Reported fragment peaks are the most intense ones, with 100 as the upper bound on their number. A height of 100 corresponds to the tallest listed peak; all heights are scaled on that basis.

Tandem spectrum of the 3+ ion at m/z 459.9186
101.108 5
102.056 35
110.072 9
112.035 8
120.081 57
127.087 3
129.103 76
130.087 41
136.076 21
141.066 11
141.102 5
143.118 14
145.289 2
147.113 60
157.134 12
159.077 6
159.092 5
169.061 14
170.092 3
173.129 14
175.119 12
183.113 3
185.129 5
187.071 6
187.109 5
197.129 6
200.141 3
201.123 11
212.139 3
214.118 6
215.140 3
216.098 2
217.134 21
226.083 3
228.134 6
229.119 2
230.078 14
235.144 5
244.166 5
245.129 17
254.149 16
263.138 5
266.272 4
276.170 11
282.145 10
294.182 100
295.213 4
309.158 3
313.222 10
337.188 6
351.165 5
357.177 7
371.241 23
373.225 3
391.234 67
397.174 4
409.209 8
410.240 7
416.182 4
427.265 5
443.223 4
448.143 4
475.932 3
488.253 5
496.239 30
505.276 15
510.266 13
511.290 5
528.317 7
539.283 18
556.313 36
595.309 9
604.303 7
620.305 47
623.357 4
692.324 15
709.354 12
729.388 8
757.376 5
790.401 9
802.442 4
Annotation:
| m/z | ion |
|---|---|
| 147.113 | y(1) +K |
| 294.182 | y(2) +F |
| 409.209 | y(3) +D |
| 496.239 | y(4) +S |
| 595.309 | y(5) +V |
| 709.354 | y(6) +N |
| 200.141 | b(2) +KA |
| 313.222 | b(3) +L |
| 427.265 | b(4) +N |
| 556.313 | b(5) +E |
| 129.103 | y(1)-H2O |
| 130.087 | y(1)-NH3 |
| 276.170 | y(2)-H2O |
| 692.324 | y(6)-NH3 |
| 183.113 | b(2)-NH3 |
| 295.213 | b(3)-H2O |
| 410.240 | b(4)-NH3 |
| 539.283 | b(5)-NH3 |
| 101.108 | a(1) |
| 528.317 | a(5) |
| 357.177 | internal LNE |
| 102.056 | immonium E |
| 120.081 | immonium F |
Putative peptide: KALNELNVSDFK [secure]
Modifications: none
Share of listed intensity explained: 51%
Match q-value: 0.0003
Protein: Histidine--tRNA ligase (hisS, S5ZN09)
Protein positions: 149-160
Measured neutral mass: 1376.734 Da

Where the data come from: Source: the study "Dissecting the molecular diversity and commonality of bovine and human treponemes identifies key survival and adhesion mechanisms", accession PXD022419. Sample conditions: organism: Treponema pedis; material: cell pellet. Protease: trypsin. For these measurements the instrument was Q Exactive.